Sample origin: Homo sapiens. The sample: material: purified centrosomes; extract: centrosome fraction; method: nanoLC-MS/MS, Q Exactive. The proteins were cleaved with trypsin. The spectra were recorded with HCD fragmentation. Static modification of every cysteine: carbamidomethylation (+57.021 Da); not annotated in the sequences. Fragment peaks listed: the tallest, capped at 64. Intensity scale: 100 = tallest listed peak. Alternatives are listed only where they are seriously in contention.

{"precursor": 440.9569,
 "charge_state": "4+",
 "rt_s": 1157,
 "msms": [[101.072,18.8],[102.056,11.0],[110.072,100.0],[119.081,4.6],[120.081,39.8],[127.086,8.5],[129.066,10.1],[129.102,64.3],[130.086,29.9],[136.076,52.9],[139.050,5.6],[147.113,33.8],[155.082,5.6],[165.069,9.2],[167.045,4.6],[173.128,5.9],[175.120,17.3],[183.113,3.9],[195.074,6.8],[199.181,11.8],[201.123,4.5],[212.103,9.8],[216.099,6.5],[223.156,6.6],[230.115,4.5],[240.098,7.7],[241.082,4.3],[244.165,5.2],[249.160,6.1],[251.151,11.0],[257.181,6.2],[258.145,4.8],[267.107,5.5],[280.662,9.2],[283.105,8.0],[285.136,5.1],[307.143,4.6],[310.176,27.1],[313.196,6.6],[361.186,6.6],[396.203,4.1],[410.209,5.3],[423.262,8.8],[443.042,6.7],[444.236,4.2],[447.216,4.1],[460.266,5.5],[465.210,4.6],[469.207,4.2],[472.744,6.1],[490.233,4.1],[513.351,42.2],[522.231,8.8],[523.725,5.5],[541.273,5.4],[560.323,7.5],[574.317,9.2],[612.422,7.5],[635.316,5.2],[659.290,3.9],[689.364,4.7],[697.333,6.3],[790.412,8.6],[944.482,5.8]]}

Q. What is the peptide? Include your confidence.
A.
#1 M[Oxidation]QQEFHGPTEHIYK (0.99)

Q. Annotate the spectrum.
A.
* 101.072 = Q immonium
* 102.056 = E immonium
* 110.072 = H immonium
* 120.081 = F immonium
* 127.086 = internal-GP-CO
* 129.102 = y1-H2O
* 130.086 = y1-NH3
* 136.076 = Y immonium
* 147.113 = y1
* 155.082 = internal-GP
* 212.103 = b2-CH4SO
* 223.156 = internal-HI-CO
* 251.151 = internal-HI
* 267.107 = internal-EH
* 280.662 = y4++
* 285.136 = internal-FH
* 310.176 = y2
* 361.186 = y9+++
* 410.209 = y10+++
* 423.262 = y3
* 444.236 = y7++
* 465.210 = internal-PTEH
* 469.207 = b4-CH4SO
* 472.744 = y8++
* 541.273 = y9++
* 560.323 = y4
* 689.364 = y5
* 790.412 = y6
* 944.482 = y8

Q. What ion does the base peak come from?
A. The ion observed at m/z 110.072 is H immonium. It represents the immonium ion of histidine.

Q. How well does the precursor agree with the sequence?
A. Calculated m/z: 440.9570; error: -0.2 ppm.

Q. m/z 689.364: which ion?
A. The ion at m/z 689.364 is y5, corresponding to the last 5 residues (EHIYK), charge 1+.

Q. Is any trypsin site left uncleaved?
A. Count: 0.